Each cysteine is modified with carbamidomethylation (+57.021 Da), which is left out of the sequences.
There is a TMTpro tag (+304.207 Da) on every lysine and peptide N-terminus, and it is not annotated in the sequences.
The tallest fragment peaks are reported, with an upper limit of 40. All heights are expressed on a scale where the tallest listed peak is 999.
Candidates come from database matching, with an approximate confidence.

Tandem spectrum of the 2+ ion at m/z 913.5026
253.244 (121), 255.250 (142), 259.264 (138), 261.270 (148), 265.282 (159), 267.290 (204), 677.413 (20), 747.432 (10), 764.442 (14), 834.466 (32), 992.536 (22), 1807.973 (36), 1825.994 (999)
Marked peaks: y3 (677.41), b4 (747.43), y4 (764.44), b5 (834.47), y6 (992.54), precursor (1825.99)
Likeliest peptide: LSNQSPMSPEK, 90%
Mods: only the fixed ones | Elemental formula: C66[13C]14H134N16[15N]4O25S | Error: +0.3 ppm | Matched intensity: 54% | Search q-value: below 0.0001 | Source protein: Trans-Golgi network integral membrane protein 2 (Tgoln2, A0A9J7GGY1) | Precursor neutral mass: 1824.991 Da

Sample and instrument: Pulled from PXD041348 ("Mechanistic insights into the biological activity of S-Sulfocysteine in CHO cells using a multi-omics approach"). Organism: Cricetulus griseus. The sample: run type: fraction series; strain: CHO-K1 GS; material: cells; extract: tryptic peptides, high pH reversed-phase fraction; fraction: fraction 3. Digestion enzyme: trypsin. Mass spectrometer used: timsTOF Pro.